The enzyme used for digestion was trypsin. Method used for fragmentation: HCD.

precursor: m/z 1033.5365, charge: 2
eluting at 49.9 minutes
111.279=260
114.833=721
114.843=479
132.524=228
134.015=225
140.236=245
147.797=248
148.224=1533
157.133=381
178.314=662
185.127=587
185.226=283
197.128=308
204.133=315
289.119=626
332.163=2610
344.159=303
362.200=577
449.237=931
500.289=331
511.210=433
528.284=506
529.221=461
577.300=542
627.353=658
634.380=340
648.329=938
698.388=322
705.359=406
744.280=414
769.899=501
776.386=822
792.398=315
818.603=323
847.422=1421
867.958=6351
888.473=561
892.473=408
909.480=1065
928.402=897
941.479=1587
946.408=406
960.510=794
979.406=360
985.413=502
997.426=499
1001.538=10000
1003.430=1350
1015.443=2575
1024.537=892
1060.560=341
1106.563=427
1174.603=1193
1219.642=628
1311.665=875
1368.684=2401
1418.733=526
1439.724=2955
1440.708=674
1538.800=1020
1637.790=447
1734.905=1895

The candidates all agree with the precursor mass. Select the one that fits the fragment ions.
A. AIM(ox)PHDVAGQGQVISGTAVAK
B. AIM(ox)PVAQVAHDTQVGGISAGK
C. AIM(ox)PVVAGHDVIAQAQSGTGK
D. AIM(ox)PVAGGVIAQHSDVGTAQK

Answer: C, AIM(ox)PVVAGHDVIAQAQSGTGK.

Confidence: 99%
Fragment annotation:
y2+: 204.133
y4+: 362.200
y5+: 449.237
y6+: 577.300
y7+: 648.329
y8+: 776.386
y9+: 847.422
y10+: 960.510
y12+: 1174.603
y13+: 1311.665
y14+: 1368.684
y15+: 1439.724
y16+: 1538.800
y16++: 769.899
y18+: 1734.905
y18++: 867.958
y19++: 941.479
b2+: 185.127
b3+: 332.163
b5+: 528.284
b6+: 627.353
b7+: 698.388
b9+: 892.473
b11+: 1106.563
b12+: 1219.642
b14+: 1418.733
y19-CH4SO++: 909.480
a2+: 157.133
a5+: 500.289
precursor-CH4SO++: 1001.538
precursor-H2O++: 1024.537
internal PV: 197.128